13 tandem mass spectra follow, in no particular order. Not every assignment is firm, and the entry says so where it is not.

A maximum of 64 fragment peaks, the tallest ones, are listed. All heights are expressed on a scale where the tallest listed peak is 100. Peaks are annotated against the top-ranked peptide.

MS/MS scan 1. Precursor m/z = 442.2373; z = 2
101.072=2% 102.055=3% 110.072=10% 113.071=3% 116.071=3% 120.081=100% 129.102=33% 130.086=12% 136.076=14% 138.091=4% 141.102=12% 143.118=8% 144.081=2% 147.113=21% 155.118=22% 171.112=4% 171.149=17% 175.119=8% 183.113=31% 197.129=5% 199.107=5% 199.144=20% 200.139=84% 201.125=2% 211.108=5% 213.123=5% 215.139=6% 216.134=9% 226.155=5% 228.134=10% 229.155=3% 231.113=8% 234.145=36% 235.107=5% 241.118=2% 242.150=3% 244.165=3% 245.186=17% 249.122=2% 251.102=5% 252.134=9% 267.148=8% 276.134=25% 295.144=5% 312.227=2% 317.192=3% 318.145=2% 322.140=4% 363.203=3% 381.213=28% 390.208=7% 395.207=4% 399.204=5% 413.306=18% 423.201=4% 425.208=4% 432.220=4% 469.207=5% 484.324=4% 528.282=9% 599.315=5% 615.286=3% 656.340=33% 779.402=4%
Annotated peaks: y1 = 147.113 | y2 = 234.145 | y3 = 381.213 | y4 = 528.282 | y5 = 599.315 | y6 = 656.340 | b2 = 228.134 | y1-H2O = 129.102 | y1-NH3 = 130.086 | y2-H2O = 216.134 | y3-H2O = 363.203 | b2-NH3 = 211.108 | b3-H2O = 267.148 | a2 = 200.139 | int(LG-CO) = 143.118 | int(LG) = 171.112 | int(FS) = 235.107 | int(LGA) = 242.150 | int(GAF) = 276.134 | int(FF) = 295.144 | int(GAFF) = 423.201 | F immonium = 120.081
Matches:
* NLGAFFSK	very strong, 99%
Species: Neurospora crassa
Precursor neutral mass: 882.460 Da

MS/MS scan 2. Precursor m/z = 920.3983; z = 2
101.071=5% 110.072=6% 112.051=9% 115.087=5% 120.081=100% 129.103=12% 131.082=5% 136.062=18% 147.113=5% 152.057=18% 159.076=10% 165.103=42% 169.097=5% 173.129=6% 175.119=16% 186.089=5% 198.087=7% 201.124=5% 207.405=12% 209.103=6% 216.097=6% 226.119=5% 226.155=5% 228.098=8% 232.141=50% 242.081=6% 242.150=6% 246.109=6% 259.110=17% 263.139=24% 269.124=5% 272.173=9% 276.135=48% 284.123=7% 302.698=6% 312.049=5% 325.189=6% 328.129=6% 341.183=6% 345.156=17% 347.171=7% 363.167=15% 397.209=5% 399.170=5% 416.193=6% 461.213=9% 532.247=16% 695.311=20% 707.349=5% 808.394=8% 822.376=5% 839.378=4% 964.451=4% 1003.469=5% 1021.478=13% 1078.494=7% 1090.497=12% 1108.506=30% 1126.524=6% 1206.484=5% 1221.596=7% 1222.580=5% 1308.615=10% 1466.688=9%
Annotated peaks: y1 = 175.119 | y2 = 232.141 | y3 = 347.171 | y4 = 461.213 | y5 = 532.247 | y6 = 695.311 | y7 = 808.394 | y11 = 1206.484 | b2 = 276.135 | b3 = 363.167 | y9-H3PO4 = 964.451 | y10-H3PO4 = 1021.478 | y11-H3PO4 = 1108.506 | y12-H3PO4 = 1221.596 | y13-H3PO4 = 1308.615 | y15-H3PO4 = 1466.688 | b2-NH3 = 259.110 | b3-H2O = 345.156 | b4-H2O = 416.193 | int(SA-CO) = 131.082 | int(SA) = 159.076 | int(SI-CO) = 173.129 | int(AN) = 186.089 | int(QS-H2O) = 198.087 | int(SI) = 201.124 | int(QS) = 216.097 | int(SAS-H2O) = 228.098 | int(SAS) = 246.109 | Q immonium = 101.071 | F immonium = 120.081
Matches:
* FQSASISGS[Phospho]SIYANDGR	weak, 60%
* FQSASISGSS[Phospho]IYANDGR	very weak, 35%
The peaks do not settle the modification site.
Species: Neurospora crassa
Precursor neutral mass: 1838.782 Da

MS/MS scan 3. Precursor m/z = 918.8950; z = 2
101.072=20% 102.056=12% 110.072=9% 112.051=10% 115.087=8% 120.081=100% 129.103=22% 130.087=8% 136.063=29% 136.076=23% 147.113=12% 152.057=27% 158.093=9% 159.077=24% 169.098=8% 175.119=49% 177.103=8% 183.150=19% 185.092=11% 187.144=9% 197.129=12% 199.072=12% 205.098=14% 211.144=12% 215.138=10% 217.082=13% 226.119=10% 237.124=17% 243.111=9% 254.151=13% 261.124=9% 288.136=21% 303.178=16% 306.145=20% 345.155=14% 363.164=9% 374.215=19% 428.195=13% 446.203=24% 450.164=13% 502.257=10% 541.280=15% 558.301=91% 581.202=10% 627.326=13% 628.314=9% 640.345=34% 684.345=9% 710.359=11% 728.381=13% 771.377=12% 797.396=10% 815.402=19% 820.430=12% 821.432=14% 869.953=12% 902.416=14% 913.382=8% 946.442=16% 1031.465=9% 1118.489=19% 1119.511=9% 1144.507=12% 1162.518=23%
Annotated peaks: y1 = 175.119 | y2 = 303.178 | y3 = 374.215 | y5 = 558.301 | y8 = 913.382 | b2 = 159.077 | b3 = 306.145 | b4 = 363.164 | y1-NH3 = 158.093 | y6-H3PO4 = 627.326 | y8-H3PO4 = 815.402 | y9-H3PO4 = 946.442 | y11-H3PO4 = 1162.518 | b3-H2O = 288.136 | b4-H2O = 345.155 | b5-H2O = 446.203 | int(GF-CO) = 177.103 | int(PS) = 185.092 | int(TL-CO) = 187.144 | int(TL-H2O) = 197.129 | int(SE-H2O) = 199.072 | int(GF) = 205.098 | int(TL) = 215.138 | int(SE) = 217.082 | Q immonium = 101.072 | E immonium = 102.056 | F immonium = 120.081
Matches:
* TGFGTLSEMSTS[Phospho]PSAQR	strong, 95%
Species: Neurospora crassa
Precursor neutral mass: 1835.775 Da

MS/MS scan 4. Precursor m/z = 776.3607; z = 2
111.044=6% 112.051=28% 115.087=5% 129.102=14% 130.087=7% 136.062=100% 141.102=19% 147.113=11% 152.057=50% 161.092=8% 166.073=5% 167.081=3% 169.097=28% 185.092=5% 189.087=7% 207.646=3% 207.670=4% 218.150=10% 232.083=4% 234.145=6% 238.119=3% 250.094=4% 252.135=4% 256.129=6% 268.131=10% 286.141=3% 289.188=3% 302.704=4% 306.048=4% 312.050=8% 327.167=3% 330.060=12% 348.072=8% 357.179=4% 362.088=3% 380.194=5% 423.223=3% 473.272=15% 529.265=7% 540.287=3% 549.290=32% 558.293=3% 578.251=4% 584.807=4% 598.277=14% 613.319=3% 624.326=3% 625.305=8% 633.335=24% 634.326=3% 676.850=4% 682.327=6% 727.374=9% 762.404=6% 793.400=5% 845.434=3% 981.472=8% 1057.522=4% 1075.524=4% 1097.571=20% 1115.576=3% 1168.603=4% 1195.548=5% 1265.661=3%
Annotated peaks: y1 = 147.113 | y2 = 218.150 | y3 = 289.188 | y5 = 473.272 | y12 = 1195.548 | y12++ = 598.277 | y14++ = 682.327 | b2 = 189.087 | b3 = 286.141 | b4 = 357.179 | y1-H2O = 129.102 | y1-NH3 = 130.087 | y12-H3PO4 = 1097.571 | y12-H3PO4++ = 549.290 | y13-H3PO4 = 1168.603 | y13-H3PO4++ = 584.807 | y14-H3PO4 = 1265.661 | y14-H3PO4++ = 633.335 | y15-H3PO4++ = 676.850 | b3-H2O = 268.131 | b11-H3PO4 = 981.472 | a2 = 161.092 | parent-H3PO4++ = 727.374 | int(SPA-H2O) = 238.119 | int(SPA) = 256.129 | int(PSAA) = 327.167
Matches:
* TSPAPSSGRAS[Phospho]PSAAK	moderate, 75%
* TSPAPS[Phospho]SGRASPSAAK	very weak, 15%
* TSPAPSS[Phospho]GRASPSAAK	very weak, 10%
The peaks do not settle the modification site.
Species: Neurospora crassa
Precursor neutral mass: 1550.707 Da

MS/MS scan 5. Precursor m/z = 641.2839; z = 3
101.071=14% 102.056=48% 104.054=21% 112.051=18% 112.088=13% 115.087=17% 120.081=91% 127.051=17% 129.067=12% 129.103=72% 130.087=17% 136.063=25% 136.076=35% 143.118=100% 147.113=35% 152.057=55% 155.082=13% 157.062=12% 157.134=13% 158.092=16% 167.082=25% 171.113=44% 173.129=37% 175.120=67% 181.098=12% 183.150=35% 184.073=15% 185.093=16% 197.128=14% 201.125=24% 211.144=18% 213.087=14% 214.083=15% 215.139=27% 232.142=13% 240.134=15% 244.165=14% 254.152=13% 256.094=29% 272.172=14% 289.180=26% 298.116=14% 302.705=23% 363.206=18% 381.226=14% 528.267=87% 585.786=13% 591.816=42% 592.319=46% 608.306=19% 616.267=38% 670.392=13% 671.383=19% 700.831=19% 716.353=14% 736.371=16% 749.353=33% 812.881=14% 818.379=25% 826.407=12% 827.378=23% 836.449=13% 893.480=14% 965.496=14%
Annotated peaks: y1 = 175.120 | y3 = 363.206 | y6 = 736.371 | y8++ = 528.267 | y9++ = 585.786 | y11++ = 700.831 | y12++ = 749.353 | b2 = 171.113 | y1-NH3 = 158.092 | y14-H3PO4++ = 827.378 | b3-H2O = 240.134 | a2 = 143.118 | E immonium = 102.056 | R-NH3 immonium = 112.088 | F immonium = 120.081 | Y immonium = 136.076
Matches:
* AVSS[Phospho]PTEDYRPFESTR	moderate, 70%
* AVS[Phospho]SPTEDYRPFESTR	very weak, 20%
The peaks do not settle the modification site.
Species: Neurospora crassa
Precursor neutral mass: 1920.830 Da

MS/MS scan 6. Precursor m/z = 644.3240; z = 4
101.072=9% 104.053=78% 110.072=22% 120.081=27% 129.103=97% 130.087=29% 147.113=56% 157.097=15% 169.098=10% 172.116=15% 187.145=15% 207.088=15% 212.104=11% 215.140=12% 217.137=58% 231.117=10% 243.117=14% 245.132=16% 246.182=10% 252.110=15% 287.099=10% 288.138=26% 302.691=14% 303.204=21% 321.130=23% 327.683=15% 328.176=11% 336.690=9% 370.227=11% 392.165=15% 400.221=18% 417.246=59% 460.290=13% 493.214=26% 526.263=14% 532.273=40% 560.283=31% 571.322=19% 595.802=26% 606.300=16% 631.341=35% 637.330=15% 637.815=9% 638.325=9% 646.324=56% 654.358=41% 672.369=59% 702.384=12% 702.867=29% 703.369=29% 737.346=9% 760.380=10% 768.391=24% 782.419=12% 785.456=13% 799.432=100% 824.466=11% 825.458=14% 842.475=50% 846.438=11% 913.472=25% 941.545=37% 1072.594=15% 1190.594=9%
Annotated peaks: y1 = 147.113 | y2 = 246.182 | y3 = 303.204 | y4 = 417.246 | y5 = 532.273 | y6 = 631.341 | y7 = 702.384 | y8 = 799.432 | y8++ = 400.221 | y9 = 913.472 | b5 = 571.322 | b6 = 672.369 | b6++ = 336.690 | b7 = 785.456 | b8 = 842.475 | b9 = 941.545 | b10 = 1072.594 | y1-H2O = 129.103 | y1-NH3 = 130.087 | y11-H3PO4++ = 560.283 | y12-H3PO4 = 1190.594 | y12-H3PO4++ = 595.802 | y13-H3PO4++ = 646.324 | y14-H3PO4++ = 702.867 | y15-H3PO4++ = 768.391 | y17-H3PO4++ = 846.438 | b6-H2O = 654.358 | b6-H2O++ = 327.683 | b6-NH3++ = 328.176 | b8-H2O = 824.466 | b8-NH3 = 825.458 | int(GV) = 157.097 | int(PA) = 169.098 | int(TI-CO) = 187.145 | int(NP) = 212.104 | int(TI) = 215.140 | int(MI-CO) = 217.137 | int(VM) = 231.117 | int(MI) = 245.132 | int(HN) = 252.110 | int(DNG) = 287.099 | int(GVM) = 288.138 | Q immonium = 101.072 | M immonium = 104.053 | H immonium = 110.072 | y14-H3PO4++ M+1 = 703.369
Matches:
* KLNSQTIGVMITAS[Phospho]HNPAVDNGVK	very strong, 99%
Species: Neurospora crassa
Precursor neutral mass: 2573.267 Da

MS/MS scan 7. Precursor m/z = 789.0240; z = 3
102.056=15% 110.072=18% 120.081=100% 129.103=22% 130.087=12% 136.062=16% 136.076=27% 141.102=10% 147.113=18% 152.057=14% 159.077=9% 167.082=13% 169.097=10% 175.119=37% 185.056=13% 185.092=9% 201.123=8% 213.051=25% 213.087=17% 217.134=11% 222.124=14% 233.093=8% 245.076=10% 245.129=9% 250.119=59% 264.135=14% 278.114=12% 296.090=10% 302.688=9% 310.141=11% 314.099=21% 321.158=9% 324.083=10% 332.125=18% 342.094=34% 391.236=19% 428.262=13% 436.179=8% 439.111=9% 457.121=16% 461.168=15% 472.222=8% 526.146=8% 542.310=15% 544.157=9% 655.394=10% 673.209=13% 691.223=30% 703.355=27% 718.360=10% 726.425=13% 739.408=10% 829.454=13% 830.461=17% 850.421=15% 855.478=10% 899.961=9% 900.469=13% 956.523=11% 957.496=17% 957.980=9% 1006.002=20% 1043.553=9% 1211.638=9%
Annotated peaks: y1 = 175.119 | y4 = 428.262 | y5 = 542.310 | y6 = 655.394 | y7 = 726.425 | y8 = 855.478 | y9 = 956.523 | y10 = 1043.553 | y12 = 1211.638 | b2 = 278.114 | a2 = 250.119 | E immonium = 102.056 | F immonium = 120.081 | Y immonium = 136.076
Matches:
* NYFTNSYS[Phospho]PPASTEAINGPVR	moderate, 65%
* NYFTNS[Phospho]YSPPASTEAINGPVR	very weak, 15%
* NYFTNSY[Phospho]SPPASTEAINGPVR	very weak, 10%
* NYFT[Phospho]NSYSPPASTEAINGPVR	very weak, 5%
The peaks do not settle the modification site.
Species: Neurospora crassa
Precursor neutral mass: 2364.050 Da

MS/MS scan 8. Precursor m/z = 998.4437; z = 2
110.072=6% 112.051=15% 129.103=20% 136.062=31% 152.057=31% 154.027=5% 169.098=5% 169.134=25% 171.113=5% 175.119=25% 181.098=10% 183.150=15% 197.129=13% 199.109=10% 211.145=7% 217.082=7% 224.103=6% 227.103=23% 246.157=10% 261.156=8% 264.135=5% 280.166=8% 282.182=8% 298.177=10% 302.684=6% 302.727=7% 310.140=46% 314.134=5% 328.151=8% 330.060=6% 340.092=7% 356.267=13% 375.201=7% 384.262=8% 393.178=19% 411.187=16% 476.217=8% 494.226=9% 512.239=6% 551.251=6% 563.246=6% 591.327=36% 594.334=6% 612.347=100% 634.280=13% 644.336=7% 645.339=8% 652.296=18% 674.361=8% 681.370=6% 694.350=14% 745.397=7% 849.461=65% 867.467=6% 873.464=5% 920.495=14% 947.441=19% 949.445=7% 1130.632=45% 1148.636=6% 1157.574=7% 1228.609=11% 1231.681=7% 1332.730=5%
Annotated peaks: y1 = 175.119 | y2 = 246.157 | y6 = 612.347 | y9 = 947.441 | y12 = 1228.609 | b3 = 340.092 | y6-H2O = 594.334 | y7-H3PO4 = 681.370 | y9-H3PO4 = 849.461 | y10-H3PO4 = 920.495 | y12-H3PO4 = 1130.632 | y13-H3PO4 = 1231.681 | y14-H3PO4 = 1332.730 | int(PLA) = 282.182 | int(PET-H2O) = 310.140 | int(PET) = 328.151
Matches:
* AST[Phospho]PETTPLAPAS[Phospho]PPATAR	moderate, 65%
* AS[Phospho]TPETTPLAPAS[Phospho]PPATAR	very weak, 30%
The peaks do not settle the modification site.
Species: Neurospora crassa
Precursor neutral mass: 1994.873 Da

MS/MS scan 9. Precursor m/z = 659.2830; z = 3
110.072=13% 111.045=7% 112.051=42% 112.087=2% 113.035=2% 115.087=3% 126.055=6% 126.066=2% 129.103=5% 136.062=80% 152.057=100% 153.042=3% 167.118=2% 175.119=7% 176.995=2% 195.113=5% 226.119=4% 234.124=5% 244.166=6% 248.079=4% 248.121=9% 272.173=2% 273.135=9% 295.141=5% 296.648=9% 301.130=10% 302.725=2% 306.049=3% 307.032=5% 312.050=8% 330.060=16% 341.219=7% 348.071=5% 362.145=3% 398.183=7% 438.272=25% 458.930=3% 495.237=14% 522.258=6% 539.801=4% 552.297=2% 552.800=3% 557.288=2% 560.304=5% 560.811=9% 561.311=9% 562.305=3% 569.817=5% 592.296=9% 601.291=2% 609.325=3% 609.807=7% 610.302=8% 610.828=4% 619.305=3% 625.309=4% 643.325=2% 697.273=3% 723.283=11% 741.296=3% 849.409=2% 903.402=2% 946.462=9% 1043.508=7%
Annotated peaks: y2 = 244.166 | y3 = 341.219 | y4 = 438.272 | b2 = 301.130 | b3 = 398.183 | b4 = 495.237 | b4++ = 248.121 | b5++ = 296.648 | y1-H2O = 129.103 | y9-H2O = 903.402 | a2 = 273.135 | H immonium = 110.072
Matches:
* HYPPPPQS[Phospho]AGSSAT[Phospho]PPPK	very weak, 30%
* HYPPPPQSAGS[Phospho]SAT[Phospho]PPPK	very weak, 25%
* HYPPPPQSAGSS[Phospho]AT[Phospho]PPPK	very weak, 20%
* HYPPPPQS[Phospho]AGSS[Phospho]ATPPPK	very weak, 5%
The peaks do not settle the modification site.
Precursor neutral mass: 1974.827 Da

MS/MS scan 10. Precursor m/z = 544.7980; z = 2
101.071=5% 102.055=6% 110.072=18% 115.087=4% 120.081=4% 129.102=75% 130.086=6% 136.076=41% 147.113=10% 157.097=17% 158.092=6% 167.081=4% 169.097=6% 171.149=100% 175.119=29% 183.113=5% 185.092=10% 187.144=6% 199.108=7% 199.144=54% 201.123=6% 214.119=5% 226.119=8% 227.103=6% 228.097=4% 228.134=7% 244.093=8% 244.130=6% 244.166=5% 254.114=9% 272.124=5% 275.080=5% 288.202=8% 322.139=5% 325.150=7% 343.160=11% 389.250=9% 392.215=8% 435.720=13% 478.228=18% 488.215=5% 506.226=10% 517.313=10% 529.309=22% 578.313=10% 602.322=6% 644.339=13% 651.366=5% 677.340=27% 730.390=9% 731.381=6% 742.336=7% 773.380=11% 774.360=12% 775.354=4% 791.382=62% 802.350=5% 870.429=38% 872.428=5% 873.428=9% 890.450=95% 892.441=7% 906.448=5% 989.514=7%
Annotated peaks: y1 = 175.119 | y2 = 288.202 | y3 = 389.250 | y4 = 517.313 | y5 = 677.340 | y6 = 791.382 | y7 = 890.450 | y8 = 989.514 | b2 = 199.144 | y1-NH3 = 158.092 | y6-NH3 = 774.360 | y7-NH3 = 873.428 | a2 = 171.149 | int(VN) = 214.119 | int(NC[Carbamidomethyl]) = 275.080 | Q immonium = 101.071
Matches:
* VVVNC[Carbamidomethyl]QTLR	very strong, 99%
Species: Neurospora crassa
Precursor neutral mass: 1087.581 Da

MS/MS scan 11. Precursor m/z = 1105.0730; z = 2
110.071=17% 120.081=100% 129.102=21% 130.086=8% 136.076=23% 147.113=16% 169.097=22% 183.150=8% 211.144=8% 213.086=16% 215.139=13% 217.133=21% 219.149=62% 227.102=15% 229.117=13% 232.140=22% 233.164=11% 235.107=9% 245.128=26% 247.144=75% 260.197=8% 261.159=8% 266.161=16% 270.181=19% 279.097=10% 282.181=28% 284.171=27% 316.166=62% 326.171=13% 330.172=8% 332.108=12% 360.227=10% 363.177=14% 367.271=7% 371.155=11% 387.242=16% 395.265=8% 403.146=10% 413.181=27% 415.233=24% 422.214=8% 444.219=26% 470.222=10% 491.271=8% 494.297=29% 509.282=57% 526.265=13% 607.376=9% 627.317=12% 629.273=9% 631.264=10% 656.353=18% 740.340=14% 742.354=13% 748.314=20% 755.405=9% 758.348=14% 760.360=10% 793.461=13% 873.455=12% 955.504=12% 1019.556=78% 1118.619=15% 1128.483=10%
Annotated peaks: y1 = 147.113 | y2 = 260.197 | y4 = 494.297 | y5 = 607.376 | y6 = 793.461 | y8 = 1019.556 | y9 = 1118.619 | b2 = 247.144 | b3 = 360.227 | y1-H2O = 129.102 | y1-NH3 = 130.086 | a2 = 219.149 | int(VPE) = 326.171 | int(TDD) = 332.108 | int(TDDA) = 403.146 | int(PEW) = 413.181 | int(PEWL) = 526.265 | F immonium = 120.081
Matches:
* VFITDDATDLVPEWLSFIK	very strong, 99%
Species: Neurospora crassa
Precursor neutral mass: 2208.131 Da

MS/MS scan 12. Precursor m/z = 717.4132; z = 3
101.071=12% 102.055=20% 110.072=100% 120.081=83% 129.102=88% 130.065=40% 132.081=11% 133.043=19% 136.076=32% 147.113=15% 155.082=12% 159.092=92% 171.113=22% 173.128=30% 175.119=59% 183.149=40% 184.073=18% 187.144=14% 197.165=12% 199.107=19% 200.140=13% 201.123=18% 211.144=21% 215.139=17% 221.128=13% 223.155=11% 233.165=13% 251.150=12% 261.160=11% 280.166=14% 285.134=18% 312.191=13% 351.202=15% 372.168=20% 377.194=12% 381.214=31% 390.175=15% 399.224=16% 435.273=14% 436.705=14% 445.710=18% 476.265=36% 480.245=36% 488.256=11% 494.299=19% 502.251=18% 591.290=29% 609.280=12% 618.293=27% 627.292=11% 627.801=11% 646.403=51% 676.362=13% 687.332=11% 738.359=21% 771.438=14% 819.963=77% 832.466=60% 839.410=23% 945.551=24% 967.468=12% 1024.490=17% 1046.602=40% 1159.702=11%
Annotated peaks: y1 = 175.119 | y5 = 646.403 | y7 = 832.466 | y8 = 945.551 | y9 = 1046.602 | y14++ = 771.438 | y15++ = 819.963 | b2 = 199.107 | b3 = 312.191 | b4 = 399.224 | b4-H2O = 381.214 | b5-H2O = 494.299 | a2 = 171.113 | int(PPGV) = 351.202 | int(PPGVE) = 480.245 | E immonium = 102.055 | F immonium = 120.081
Matches:
* TPLSIPPGVEITIGEPFVKR	very strong, 99%
Species: Neurospora crassa
Precursor neutral mass: 2149.218 Da

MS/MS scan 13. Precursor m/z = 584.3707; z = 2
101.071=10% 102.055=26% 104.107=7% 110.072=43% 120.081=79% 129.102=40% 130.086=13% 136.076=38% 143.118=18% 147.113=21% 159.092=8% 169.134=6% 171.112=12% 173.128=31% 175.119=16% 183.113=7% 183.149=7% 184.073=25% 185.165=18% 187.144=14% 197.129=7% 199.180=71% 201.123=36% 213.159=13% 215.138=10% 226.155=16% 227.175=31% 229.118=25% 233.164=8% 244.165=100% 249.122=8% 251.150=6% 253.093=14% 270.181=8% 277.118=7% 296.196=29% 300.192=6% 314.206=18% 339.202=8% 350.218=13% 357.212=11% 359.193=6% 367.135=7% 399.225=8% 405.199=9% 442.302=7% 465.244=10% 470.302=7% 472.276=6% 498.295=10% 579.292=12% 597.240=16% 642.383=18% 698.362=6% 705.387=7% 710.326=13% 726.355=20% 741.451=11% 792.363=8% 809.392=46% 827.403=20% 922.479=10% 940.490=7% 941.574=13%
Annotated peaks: y1 = 147.113 | y2 = 244.165 | y3 = 359.193 | y4 = 472.276 | y6 = 642.383 | y7 = 741.451 | y9 = 941.574 | b2 = 227.175 | b3 = 314.206 | y1-H2O = 129.102 | y1-NH3 = 130.086 | y2-H2O = 226.155 | b3-H2O = 296.196 | a2 = 199.180 | int(LVG) = 270.181 | int(SLV) = 300.192 | int(SLVG) = 357.212 | int(GILD) = 399.225
Matches:
* LLSLVGILDPK	very strong, 99%
Species: Neurospora crassa
Precursor neutral mass: 1166.727 Da

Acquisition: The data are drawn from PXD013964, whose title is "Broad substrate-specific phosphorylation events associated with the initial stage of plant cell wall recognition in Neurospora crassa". The biological source of the sample is Neurospora crassa. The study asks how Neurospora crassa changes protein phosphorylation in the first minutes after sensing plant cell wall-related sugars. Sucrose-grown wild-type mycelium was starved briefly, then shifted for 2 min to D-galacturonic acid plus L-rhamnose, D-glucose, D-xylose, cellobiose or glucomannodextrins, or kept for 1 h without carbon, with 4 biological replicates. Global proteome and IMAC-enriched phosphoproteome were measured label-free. Cleavage enzyme: trypsin. Source instrument: Q Exactive.